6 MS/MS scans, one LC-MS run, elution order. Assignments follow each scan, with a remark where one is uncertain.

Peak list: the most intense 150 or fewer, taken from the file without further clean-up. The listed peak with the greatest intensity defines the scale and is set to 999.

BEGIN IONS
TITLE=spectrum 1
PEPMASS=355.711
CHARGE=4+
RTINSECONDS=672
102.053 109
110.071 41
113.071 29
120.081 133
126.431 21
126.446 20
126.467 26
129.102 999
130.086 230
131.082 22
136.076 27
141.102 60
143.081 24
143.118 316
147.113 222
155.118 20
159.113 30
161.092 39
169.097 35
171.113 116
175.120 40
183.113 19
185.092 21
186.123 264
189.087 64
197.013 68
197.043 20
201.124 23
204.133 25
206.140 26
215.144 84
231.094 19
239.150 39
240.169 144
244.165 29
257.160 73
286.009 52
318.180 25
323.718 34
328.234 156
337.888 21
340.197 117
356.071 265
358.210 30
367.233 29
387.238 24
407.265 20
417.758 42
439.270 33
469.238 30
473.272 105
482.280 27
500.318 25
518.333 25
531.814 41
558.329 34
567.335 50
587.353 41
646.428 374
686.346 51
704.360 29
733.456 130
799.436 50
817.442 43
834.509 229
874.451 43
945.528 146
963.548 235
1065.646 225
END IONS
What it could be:
* TGKAVETSPK(me)FIK: 85%
Chemical formula: C65H110N16O19
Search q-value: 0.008
Residues the ladder does not order: T1-K3, P9-K10, F11-I12
Assignments: 120.081 is immonium F | 129.102 is y1-H2O | 130.086 is y1-NH3 | 131.082 is a2 | 147.113 is y1 | 204.133 is y3^2 | 257.160 is int GKA | 323.718 is y5^2 | 340.197 is b4-H2O | 358.210 is b4 | 367.233 is y6^2 | 387.238 is int PK(me)F | 407.265 is y3 | 417.758 is y7^2 | 439.270 is b5-H2O | 473.272 is y8-H2O^2 | 482.280 is y8^2 | 531.814 is y9^2 | 558.329 is y10-H2O^2 | 567.335 is y10^2 | 646.428 is y5 | 733.456 is y6 | 834.509 is y7 | 945.528 is y8-H2O | 963.548 is y8

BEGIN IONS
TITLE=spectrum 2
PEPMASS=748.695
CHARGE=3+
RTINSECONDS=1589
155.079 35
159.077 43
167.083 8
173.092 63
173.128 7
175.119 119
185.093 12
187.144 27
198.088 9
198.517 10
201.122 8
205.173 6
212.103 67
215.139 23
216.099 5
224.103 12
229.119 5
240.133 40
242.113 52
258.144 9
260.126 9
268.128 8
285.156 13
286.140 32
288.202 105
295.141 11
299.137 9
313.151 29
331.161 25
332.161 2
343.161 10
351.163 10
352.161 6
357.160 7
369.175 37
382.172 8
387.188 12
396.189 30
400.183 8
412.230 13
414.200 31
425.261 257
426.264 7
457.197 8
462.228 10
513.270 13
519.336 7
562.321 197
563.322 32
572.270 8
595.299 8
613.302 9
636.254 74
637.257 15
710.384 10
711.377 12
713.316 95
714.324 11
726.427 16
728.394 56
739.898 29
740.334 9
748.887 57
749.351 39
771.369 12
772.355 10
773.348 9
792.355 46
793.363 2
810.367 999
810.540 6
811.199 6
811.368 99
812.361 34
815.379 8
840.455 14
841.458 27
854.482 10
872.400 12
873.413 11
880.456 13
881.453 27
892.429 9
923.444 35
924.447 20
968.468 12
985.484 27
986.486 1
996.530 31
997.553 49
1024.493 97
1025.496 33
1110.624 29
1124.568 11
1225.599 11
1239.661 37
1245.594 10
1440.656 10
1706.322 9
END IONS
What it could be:
* ATGTTGTGSASQTVTIPC(triox)HHIR: 40%
Assignments: 155.079 is b2-H2O | 159.077 is int TG | 173.092 is b2 | 173.128 is int TV-CO | 175.119 is y1 | 187.144 is int TI-CO | 198.088 is int SQ-H2O | 201.122 is int TV | 212.103 is b3-H2O | 215.139 is int TI | 216.099 is int SQ | 242.113 is int TGT-H2O | 260.126 is int TGT | 288.202 is y2 | 313.151 is b4-H2O | 331.161 is b4 | 332.161 is b4+i | 357.160 is y5^2 | 414.200 is b5-H2O | 425.261 is y3 | 426.264 is y3+i | 462.228 is y7^2 | 562.321 is y4 | 563.322 is y4+i | 572.270 is b7-H2O | 636.254 is int PC(triox)HHI | 637.257 is int PC(triox)HHI+i | 713.316 is y5 | 714.324 is y5+i | 810.367 is y6 | 811.368 is y6+i | 923.444 is y7 | 924.447 is y7+i | 1024.493 is y8 | 1025.496 is y8+i

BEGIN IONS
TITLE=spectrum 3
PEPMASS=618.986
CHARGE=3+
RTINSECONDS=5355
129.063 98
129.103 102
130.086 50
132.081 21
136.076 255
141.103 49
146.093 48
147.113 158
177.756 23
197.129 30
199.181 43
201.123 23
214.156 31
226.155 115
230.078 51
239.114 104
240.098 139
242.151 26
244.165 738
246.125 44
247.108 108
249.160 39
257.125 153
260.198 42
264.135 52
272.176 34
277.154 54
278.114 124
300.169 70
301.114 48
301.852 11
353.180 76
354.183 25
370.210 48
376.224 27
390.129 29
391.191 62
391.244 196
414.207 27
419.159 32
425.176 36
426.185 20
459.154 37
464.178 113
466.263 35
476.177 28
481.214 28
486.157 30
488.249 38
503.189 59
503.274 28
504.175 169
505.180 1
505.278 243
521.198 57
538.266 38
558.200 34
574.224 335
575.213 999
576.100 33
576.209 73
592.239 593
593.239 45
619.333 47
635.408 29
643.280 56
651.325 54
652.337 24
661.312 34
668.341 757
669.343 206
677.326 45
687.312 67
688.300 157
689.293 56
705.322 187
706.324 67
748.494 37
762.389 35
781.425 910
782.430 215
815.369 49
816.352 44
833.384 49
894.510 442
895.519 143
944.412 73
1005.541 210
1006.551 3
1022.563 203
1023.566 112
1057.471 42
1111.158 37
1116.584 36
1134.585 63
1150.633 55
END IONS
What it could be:
* QYN(deam)NAIQQLLYNFPK: 85%
* QYNN(deam)AIQQLLYNFPK: 10%
The fragments leave the site open.
Chemical formula: C86H127N21O25
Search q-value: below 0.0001
Residues the ladder does not order: Q1-N4, N12-F13
Assignments (first sequence): 129.103 is y1-H2O | 130.086 is y1-NH3 | 136.076 is immonium Y | 147.113 is y1 | 214.156 is int IQ-CO | 226.155 is y2-H2O | 230.078 is int N(deam)N | 242.151 is int IQ | 244.165 is y2 | 249.160 is int LY-CO | 257.125 is int QQ | 264.135 is a2 | 277.154 is int LY | 278.114 is int YN | 301.114 is int N(deam)NA | 370.210 is int IQQ | 390.129 is b3-NH3 | 464.178 is int YN(deam)NA | 488.249 is y4-NH3 | 503.189 is b4-H2O | 503.274 is y8-NH3^2 | 504.175 is b4-NH3 | 505.180 is b4-NH3+i | 505.278 is y4 | 521.198 is b4 | 538.266 is int LYNF | 574.224 is b5-H2O | 575.213 is b5-NH3 | 592.239 is b5 | 593.239 is b5+i | 668.341 is y5 | 669.343 is y5+i | 677.326 is a6 | 687.312 is b6-H2O | 688.300 is b6-NH3 | 705.322 is b6 | 706.324 is b6+i | 781.425 is y6 | 782.430 is y6+i | 815.369 is b7-H2O | 816.352 is b7-NH3 | 833.384 is b7 | 894.510 is y7 | 895.519 is y7+i | 944.412 is b8-NH3 | 1005.541 is y8-NH3 | 1006.551 is y8-NH3+i | 1022.563 is y8 | 1023.566 is y8+i | 1150.633 is y9

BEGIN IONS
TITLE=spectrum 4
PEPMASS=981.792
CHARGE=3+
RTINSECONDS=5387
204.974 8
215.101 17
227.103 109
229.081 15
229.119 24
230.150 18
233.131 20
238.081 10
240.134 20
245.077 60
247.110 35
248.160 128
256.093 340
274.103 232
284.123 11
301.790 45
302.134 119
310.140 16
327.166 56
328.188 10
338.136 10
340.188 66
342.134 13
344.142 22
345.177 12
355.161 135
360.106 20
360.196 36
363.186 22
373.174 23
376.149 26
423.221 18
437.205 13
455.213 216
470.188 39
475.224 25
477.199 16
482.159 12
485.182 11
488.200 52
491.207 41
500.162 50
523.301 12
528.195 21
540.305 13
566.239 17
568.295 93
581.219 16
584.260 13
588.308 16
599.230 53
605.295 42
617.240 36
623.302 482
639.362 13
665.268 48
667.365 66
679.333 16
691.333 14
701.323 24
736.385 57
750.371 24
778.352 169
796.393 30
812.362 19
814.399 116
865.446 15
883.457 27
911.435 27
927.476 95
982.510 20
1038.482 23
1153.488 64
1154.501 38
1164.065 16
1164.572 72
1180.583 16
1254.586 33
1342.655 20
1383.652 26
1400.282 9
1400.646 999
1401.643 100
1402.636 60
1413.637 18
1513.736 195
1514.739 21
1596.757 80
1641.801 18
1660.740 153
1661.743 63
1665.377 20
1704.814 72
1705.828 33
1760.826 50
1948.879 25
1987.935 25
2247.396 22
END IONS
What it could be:
* DASVDEPELDLVM(ox)IPED(-h2o)GHFLPYDTK: 80%
* DASVDEPELDLVM(ox)IPE(-h2o)DGHFLPYDTK: 10%
The fragments leave the site open.
Assignments (first sequence): 215.101 is int VD | 227.103 is int EP | 229.119 is int LD | 230.150 is y2-H2O | 245.077 is int DE | 247.110 is int VM(ox) | 248.160 is y2 | 256.093 is b3-H2O | 274.103 is b3 | 284.123 is int SVD-H2O | 302.134 is int SVD | 328.188 is int DLV | 340.188 is int PEL | 344.142 is int VDE | 345.177 is y3-H2O | 355.161 is b4-H2O | 360.196 is int LVM(ox) | 363.186 is y3 | 373.174 is b4 | 376.149 is int PYD | 437.205 is int IPED(-h2o) | 455.213 is int PELD | 470.188 is b5-H2O | 475.224 is int DLVM(ox) | 477.199 is int PYDT | 488.200 is b5 | 568.295 is int PELDL | 599.230 is b6-H2O | 605.295 is y5-H2O | 617.240 is b6 | 623.302 is y5 | 665.268 is int PED(-h2o)GHF | 667.365 is int PELDLV | 736.385 is y6 | 865.446 is y7-H2O | 883.457 is y7 | 1164.065 is y20^2 | 1400.646 is y12 | 1401.643 is y12+i | 1402.636 is y12+2i | 1513.736 is y13 | 1514.739 is y13+i | 1596.757 is y14-CH4SO | 1987.935 is y17

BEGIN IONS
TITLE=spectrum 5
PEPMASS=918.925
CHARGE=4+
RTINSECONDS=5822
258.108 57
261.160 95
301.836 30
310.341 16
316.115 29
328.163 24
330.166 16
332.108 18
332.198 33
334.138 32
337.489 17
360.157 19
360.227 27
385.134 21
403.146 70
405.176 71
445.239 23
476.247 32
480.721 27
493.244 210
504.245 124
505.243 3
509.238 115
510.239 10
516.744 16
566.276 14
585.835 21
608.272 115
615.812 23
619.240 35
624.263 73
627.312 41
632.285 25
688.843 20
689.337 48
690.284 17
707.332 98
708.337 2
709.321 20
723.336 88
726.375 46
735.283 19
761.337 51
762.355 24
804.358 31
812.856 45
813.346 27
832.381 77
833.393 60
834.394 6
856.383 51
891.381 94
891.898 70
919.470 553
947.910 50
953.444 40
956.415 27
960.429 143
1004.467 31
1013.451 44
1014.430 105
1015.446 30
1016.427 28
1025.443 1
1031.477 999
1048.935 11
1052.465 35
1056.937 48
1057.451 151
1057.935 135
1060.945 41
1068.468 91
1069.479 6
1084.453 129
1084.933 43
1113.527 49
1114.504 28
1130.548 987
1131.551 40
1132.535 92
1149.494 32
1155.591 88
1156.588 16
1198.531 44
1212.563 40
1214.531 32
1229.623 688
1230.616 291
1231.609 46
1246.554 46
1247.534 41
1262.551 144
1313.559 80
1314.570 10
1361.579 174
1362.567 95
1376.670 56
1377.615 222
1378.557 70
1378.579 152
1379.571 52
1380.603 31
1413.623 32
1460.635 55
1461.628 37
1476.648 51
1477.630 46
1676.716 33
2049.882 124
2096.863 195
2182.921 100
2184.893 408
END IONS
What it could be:
* FGEAVEQAQAVVFLASDEASFVN(deam)GHDM(ox)VVDGGMTK: 75%
* FGEAVEQAQAVVFLASDEASFVN(deam)GHDMVVDGGM(ox)TK: 20%
The fragments leave the site open.
Assignments (first sequence): 258.108 is int EQ | 261.160 is int FL | 316.115 is int DEA | 328.163 is int QAQ | 332.108 is int SDE | 332.198 is int FLA | 334.138 is b3 | 360.227 is int VFL | 403.146 is int ASDE | 405.176 is b4 | 476.247 is a5 | 493.244 is y5 | 504.245 is b5 | 505.243 is b5+i | 608.272 is y6 | 689.337 is y7-H2O | 707.332 is y7 | 708.337 is y7+i | 761.337 is b7 | 832.381 is b8 | 891.381 is y17^2 | 953.444 is y9 | 960.429 is b9 | 1004.467 is y10-CH4SO | 1013.451 is b10-H2O | 1031.477 is b10 | 1056.937 is y20^2 | 1068.468 is y10 | 1069.479 is y10+i | 1113.527 is b11-NH3 | 1130.548 is b11 | 1131.551 is b11+i | 1212.563 is b12-NH3 | 1229.623 is b12 | 1230.616 is b12+i | 1231.609 is b12+2i | 1262.551 is y12 | 1376.670 is b13 | 1476.648 is y14

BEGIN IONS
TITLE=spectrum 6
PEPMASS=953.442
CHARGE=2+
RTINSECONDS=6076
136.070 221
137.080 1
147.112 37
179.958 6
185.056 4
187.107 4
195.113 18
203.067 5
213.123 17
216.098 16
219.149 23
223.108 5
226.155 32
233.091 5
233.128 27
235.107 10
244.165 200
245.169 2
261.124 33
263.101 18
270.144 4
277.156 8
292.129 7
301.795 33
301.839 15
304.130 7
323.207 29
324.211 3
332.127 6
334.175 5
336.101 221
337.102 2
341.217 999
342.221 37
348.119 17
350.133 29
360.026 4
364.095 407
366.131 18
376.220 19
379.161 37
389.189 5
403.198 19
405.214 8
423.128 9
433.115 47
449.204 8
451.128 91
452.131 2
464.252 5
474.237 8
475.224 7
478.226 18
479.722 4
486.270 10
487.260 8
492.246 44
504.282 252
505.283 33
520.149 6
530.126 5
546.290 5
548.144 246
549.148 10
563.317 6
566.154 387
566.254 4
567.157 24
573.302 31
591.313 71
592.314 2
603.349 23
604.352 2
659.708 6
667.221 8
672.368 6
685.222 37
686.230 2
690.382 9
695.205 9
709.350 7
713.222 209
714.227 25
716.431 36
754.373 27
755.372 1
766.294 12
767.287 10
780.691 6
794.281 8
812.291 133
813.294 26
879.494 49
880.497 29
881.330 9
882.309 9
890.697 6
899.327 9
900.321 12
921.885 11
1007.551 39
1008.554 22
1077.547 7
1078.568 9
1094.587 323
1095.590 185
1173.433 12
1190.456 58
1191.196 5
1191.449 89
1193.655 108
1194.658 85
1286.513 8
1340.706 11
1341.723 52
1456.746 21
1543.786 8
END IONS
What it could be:
* C(pyrocam)GYSDFVSQYLVYPPK: 70%
Assignments: 147.112 is y1 | 185.056 is int SD-H2O | 187.107 is int VS | 195.113 is int PP | 203.067 is int SD | 216.098 is int SQ | 226.155 is y2-H2O | 233.128 is int YP-CO | 235.107 is int DF-CO | 244.165 is y2 | 245.169 is y2+i | 261.124 is int YP | 263.101 is int DF | 277.156 is int YL | 292.129 is int QY | 323.207 is y3-H2O | 324.211 is y3-H2O+i | 334.175 is int FVS | 336.101 is a3 | 337.102 is a3+i | 341.217 is y3 | 342.221 is y3+i | 348.119 is int YSD-H2O | 350.133 is int SDF | 364.095 is b3 | 366.131 is int YSD | 376.220 is int YLV | 379.161 is int SQY | 405.214 is int QYL | 433.115 is b4-H2O | 449.204 is int SDFV | 451.128 is b4 | 452.131 is b4+i | 478.226 is int VSQY | 486.270 is y4-H2O | 492.246 is int SQYL | 504.282 is y4 | 505.283 is y4+i | 548.144 is b5-H2O | 549.148 is b5-H2O+i | 566.154 is b5 | 567.157 is b5+i | 603.349 is y5 | 604.352 is y5+i | 695.205 is b6-H2O | 713.222 is b6 | 714.227 is b6+i | 716.431 is y6 | 794.281 is b7-H2O | 812.291 is b7 | 813.294 is b7+i | 879.494 is y7 | 880.497 is y7+i | 899.327 is b8 | 1007.551 is y8 | 1008.554 is y8+i | 1094.587 is y9 | 1095.590 is y9+i | 1193.655 is y10 | 1194.658 is y10+i

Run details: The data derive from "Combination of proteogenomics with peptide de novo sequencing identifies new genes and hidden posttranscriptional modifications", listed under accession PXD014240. The sample derives from Sordaria macrospora. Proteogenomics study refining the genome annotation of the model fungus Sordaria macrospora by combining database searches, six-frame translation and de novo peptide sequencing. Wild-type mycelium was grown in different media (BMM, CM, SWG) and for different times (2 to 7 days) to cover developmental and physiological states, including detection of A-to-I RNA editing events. Peptides were generated by digestion with trypsin.